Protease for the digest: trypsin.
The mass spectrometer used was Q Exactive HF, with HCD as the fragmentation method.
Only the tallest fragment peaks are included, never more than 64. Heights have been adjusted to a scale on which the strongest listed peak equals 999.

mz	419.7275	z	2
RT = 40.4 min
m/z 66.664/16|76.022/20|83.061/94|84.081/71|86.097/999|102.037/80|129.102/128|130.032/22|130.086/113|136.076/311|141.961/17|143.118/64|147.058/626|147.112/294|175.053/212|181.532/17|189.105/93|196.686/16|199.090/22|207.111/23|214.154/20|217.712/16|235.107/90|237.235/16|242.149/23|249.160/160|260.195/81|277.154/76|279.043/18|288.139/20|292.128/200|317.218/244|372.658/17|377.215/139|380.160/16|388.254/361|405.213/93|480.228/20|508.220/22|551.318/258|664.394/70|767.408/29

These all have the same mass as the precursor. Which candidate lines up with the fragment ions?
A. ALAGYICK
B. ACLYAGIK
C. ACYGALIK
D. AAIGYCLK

B
Number of matched b and y ions: 2 for A, 9 for B, 5 for C and 3 for D.

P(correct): 99%
Annotation: y1 147.112, y2 260.195, y3 317.218, y4 388.254, y5 551.318, y6 664.394, y7 767.408, b2 175.053, b3 288.139, y1-H2O 129.102, y1-NH3 130.086, a2 147.058, internal-YA-CO 207.111, internal-YA 235.107, internal-AGI 242.149, internal-LY-CO 249.160, internal-LY 277.154, internal-YAG 292.128, internal-CLY 380.160, internal-LYAG 405.213, imm K-NH3 84.081, imm L/I 86.097, imm Y 136.076